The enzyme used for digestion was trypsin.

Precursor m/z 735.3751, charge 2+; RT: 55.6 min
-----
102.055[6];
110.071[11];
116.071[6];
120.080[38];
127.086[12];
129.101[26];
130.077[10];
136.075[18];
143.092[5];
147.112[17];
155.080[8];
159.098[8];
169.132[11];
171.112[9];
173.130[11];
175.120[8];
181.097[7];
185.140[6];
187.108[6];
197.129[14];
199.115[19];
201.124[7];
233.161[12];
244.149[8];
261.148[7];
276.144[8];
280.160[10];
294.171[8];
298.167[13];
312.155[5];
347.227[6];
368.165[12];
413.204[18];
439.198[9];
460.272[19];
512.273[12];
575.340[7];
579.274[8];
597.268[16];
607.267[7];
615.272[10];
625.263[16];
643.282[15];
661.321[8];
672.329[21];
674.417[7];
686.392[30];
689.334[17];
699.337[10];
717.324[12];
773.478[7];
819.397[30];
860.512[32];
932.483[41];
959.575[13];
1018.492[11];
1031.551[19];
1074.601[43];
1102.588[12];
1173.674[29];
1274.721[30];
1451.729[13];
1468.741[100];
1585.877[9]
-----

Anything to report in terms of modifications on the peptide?
No, nothing to report.

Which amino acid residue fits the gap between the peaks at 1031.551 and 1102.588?
A gap of 71.037 fits alanine (A), residue mass 71.037.

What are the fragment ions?
y1 +R = 175.120, y6 = 672.329, y7 +F = 819.397, y8 +I = 932.483, y9 +V = 1031.551, y10 +A = 1102.588, b3 +YGF = 368.165, b4 +A = 439.198, imm. F = 120.080, imm. Y = 136.075

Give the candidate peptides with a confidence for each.
YGFAVIFPDTSPR (99%)